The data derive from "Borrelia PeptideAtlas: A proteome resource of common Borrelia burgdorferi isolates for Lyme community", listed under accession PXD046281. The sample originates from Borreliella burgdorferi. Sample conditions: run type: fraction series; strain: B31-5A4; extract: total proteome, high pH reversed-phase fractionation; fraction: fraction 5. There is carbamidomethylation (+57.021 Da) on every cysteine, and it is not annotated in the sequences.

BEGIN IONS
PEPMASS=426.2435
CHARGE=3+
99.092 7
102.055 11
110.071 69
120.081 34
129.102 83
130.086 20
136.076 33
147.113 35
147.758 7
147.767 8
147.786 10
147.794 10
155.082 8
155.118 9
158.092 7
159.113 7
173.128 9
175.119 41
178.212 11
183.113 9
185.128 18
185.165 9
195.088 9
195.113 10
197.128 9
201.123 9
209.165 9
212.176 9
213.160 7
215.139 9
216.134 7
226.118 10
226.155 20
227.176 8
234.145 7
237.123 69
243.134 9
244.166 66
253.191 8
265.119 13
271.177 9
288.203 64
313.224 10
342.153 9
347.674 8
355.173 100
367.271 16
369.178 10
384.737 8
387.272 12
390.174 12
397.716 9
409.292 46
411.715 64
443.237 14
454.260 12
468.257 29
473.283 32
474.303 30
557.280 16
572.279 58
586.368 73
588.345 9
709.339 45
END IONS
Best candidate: unknown
Neutral mass: 1275.709 Da